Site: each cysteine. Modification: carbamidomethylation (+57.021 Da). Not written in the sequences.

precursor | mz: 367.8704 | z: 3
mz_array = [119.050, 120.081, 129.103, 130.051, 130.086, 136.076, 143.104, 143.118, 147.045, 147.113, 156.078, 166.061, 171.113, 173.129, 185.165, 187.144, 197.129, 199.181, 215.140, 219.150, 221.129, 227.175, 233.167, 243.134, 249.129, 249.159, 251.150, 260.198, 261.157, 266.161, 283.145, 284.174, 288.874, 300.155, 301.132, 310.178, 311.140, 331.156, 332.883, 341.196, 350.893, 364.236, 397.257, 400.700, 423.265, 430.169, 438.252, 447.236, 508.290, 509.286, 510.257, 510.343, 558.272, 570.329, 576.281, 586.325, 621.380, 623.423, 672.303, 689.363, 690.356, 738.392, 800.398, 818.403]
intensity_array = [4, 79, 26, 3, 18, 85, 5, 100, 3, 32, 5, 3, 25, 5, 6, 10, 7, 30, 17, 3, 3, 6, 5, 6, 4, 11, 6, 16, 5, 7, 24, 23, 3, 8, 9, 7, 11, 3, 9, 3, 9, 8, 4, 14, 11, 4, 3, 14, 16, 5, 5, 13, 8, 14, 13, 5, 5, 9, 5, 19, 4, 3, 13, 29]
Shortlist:
1) LGIEIEYHK (almost certain)
Mods: none | Molecular formula: C51H80N12O15 | Theoretical neutral mass: 1100.5866 Da | Precursor mass error: +2.5 ppm | Matched intensity: 54% | Bond coverage: 7 of 8 | Precursor neutral mass: 1100.589 Da | Order taken from the database: L1-G2
Peak annotations: {"143.118": "a2", "136.076": "Imm-Y", "147.113": "y1", "818.403": "y6", "129.103": "y1-H2O", "171.113": "b2", "284.174": "y2", "689.363": "y5", "130.086": "y1-NH3", "215.140": "int IE-CO", "447.236": "y3", "400.700": "y6-H2O(2+)", "800.398": "y6-H2O", "576.281": "y4", "301.132": "int YH", "558.272": "y4-H2O", "300.155": "int GIE", "266.161": "y2-H2O", "243.134": "int IE"}

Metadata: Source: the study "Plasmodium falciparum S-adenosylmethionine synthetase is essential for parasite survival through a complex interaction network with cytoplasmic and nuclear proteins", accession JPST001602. Protease: trypsin. Peptides were fragmented with HCD.